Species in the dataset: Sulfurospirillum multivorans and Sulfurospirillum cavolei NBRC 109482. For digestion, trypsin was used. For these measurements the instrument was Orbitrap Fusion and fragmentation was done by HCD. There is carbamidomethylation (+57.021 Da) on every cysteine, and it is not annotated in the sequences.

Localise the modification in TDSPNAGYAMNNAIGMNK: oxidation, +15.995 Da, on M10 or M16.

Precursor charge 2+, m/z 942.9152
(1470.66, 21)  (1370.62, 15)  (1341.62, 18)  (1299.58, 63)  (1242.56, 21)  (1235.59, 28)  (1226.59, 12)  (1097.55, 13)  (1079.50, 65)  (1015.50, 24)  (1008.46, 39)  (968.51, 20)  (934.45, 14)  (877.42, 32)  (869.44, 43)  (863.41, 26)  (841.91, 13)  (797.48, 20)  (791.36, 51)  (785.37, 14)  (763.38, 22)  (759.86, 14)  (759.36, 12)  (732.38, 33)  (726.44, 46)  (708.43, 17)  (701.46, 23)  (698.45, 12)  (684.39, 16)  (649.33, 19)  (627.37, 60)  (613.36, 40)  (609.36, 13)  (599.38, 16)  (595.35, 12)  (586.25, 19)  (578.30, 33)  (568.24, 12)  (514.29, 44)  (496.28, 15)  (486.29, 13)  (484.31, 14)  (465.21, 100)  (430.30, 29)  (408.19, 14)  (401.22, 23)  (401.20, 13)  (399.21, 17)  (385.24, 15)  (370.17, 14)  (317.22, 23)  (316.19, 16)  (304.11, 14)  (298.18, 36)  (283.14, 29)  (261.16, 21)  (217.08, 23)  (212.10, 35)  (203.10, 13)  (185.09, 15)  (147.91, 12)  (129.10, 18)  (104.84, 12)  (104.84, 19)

The ions y_4 at 465.21, y_5 at 578.30 and y_8 at 877.42 fit M16 and not M10. M16 bears the modification, and the peptide is TDSPNAGYAMNNAIGM(+15.99)NK.

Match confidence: very high
Ions assigned: 261.16 y_2, 408.19 y_3, 465.21 y_4, 578.30 y_5, 649.33 y_6, 763.38 y_7, 877.42 y_8, 1008.46 y_9, 1079.50 y_10, 1242.56 y_11, 1299.58 y_12, 1370.62 y_13, 791.36 y_15(2+), 217.08 b_2, 304.11 b_3, 586.25 b_6, 129.10 y_1-H2O, 401.22 y_4-CH4SO, 1015.50 y_10-CH4SO, 1235.59 y_12-CH4SO, 759.36 y_15-CH4SO(2+), 568.24 b_6-H2O, 283.14 internal PNA, 370.17 internal SPNA, 759.86 y_15-CH4SO(2+) isotope